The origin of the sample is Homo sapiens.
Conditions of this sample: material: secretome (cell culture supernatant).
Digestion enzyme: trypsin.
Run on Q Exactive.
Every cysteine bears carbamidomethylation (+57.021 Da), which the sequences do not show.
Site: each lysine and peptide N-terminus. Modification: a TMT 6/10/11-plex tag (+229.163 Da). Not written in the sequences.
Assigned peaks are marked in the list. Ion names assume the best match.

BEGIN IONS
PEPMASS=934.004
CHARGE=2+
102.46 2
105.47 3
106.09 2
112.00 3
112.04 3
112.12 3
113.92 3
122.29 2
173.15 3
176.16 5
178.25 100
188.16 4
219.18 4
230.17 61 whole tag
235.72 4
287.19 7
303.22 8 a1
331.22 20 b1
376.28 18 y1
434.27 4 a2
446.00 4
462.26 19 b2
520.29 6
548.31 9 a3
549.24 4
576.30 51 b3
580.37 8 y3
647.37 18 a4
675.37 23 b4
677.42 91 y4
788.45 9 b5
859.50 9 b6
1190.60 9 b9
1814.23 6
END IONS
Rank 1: TMNVLAESDPGFK
ID confidence: 99%
Alternatives: -
Modifications: only the fixed ones; Elemental formula: C77[13C]8H137N17[15N]2O25S; Calculated monoisotopic mass: 1865.9963 Da; Bond coverage: 9 of 12; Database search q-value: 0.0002; Protein's organism: Homo sapiens